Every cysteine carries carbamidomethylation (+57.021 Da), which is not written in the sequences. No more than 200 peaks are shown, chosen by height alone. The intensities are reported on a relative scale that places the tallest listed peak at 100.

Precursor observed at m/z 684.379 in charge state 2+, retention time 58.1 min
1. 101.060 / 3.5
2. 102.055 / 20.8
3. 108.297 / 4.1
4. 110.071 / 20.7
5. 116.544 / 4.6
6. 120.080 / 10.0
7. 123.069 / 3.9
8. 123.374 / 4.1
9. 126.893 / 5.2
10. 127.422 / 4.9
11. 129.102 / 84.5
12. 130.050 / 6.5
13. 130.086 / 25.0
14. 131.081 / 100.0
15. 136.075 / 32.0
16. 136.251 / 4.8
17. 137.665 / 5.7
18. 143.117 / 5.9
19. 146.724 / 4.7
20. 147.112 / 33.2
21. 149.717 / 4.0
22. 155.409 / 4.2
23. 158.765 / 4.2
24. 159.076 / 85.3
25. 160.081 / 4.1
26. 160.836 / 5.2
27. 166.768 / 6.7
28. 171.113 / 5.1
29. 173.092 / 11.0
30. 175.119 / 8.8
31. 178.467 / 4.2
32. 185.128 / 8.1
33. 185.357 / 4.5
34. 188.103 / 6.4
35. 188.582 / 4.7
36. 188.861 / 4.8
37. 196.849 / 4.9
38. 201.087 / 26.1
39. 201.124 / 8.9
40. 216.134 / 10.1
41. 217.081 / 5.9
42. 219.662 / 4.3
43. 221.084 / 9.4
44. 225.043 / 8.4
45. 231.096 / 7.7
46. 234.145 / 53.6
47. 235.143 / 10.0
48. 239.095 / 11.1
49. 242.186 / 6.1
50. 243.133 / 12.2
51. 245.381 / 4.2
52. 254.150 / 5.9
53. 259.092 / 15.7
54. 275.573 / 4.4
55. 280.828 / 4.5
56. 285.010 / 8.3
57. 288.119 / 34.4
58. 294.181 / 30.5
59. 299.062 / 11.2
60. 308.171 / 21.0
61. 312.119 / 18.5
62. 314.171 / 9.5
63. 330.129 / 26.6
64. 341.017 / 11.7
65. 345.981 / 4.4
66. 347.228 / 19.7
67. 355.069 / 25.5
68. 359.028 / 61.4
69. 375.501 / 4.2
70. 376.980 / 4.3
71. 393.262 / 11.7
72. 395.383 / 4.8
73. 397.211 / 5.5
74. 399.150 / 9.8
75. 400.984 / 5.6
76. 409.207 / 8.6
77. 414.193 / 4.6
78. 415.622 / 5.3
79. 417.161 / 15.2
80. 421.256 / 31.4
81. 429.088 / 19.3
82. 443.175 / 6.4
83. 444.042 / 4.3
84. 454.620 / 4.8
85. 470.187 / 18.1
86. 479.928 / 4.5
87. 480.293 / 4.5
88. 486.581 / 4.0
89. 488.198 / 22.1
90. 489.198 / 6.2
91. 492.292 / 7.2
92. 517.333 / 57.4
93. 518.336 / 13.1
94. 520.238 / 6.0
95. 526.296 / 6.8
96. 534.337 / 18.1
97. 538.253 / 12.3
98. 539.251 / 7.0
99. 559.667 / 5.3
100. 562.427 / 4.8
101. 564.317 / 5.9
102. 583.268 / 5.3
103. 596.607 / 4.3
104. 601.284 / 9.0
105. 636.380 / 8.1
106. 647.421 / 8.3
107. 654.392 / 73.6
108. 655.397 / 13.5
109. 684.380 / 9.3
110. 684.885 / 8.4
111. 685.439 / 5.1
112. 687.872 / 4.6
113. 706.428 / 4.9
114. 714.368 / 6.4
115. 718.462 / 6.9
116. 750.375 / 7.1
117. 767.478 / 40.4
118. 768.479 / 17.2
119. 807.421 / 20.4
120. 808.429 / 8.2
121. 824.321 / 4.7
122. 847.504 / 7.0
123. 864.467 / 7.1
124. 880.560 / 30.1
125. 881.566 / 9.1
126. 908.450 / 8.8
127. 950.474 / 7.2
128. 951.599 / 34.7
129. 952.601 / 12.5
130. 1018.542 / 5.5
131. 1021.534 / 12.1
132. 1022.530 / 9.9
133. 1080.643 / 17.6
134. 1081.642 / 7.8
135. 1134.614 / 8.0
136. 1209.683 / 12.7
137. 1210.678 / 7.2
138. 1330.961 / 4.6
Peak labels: 147.112 (y1 +K), 234.145 (y2 +S), 347.228 (y3 +L), 517.333 (y5 +GL), 654.392 (y6 +H), 767.478 (y7 +L), 880.560 (y8 +L), 951.599 (y9 +A), 1080.643 (y10 +E), 1209.683 (y11 +Q[Deamidated]), 159.076 (b2 +SA), 288.119 (b3 +Q[Deamidated]), 417.161 (b4 +E), 488.198 (b5 +A), 601.284 (b6 +L), 714.368 (b7 +L), 908.450 (b9 +HG), 1021.534 (b10 +L), 1134.614 (b11 +L), 129.102 (y1-18), 130.086 (y1-17), 216.134 (y2-18), 636.380 (y6-18), 399.150 (b4-18), 470.187 (b5-18), 583.268 (b6-18), 131.081 (a2), 684.380 (parent^2), 143.117 (GL-28 internal), 171.113 (GL internal), 173.092 (AQ[Deamidated]-28 internal), 185.128 (AL internal), 201.087 (AQ[Deamidated] internal), 201.124 (LS internal), 231.096 (Q[Deamidated]E-28 internal), 259.092 (Q[Deamidated]E internal), 308.171 (LHG internal), 312.119 (AQ[Deamidated]E-18 internal), 314.171 (EAL internal), 330.129 (AQ[Deamidated]E internal), 421.256 (LLHG internal), 102.055 (imm. E), 110.071 (imm. H), 160.081 (b2+i), 489.198 (b5+i), 518.336 (y5+i), 655.397 (y6+i), 684.885 (parent^2+i), 768.479 (y7+i), 881.566 (y8+i), 952.601 (y9+i), 1022.530 (b10+i), 1081.642 (y10+i), 1210.678 (y11+i)
Peptide call: SAQ[Deamidated]EALLHGLLSK (confidence 0.99)
Modifications: deamidation on Q3; Calculated monoisotopic mass: 1366.7456 Da; Organism: Homo sapiens; Neutral mass: 1366.743 Da; Order not shown by the fragments: S1-A2

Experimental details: Biological source: Homo sapiens. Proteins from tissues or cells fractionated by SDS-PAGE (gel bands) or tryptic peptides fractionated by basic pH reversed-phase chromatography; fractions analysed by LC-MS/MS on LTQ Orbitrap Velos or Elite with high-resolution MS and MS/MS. Recorded for this sample: clinical group: histologically normal; time: adult; material: liver; extract: basic reversed-phase peptide fractionation; method: basic reversed-phase fractionation, LTQ Orbitrap Velos; fraction: 20. Fragmentation was carried out by HCD.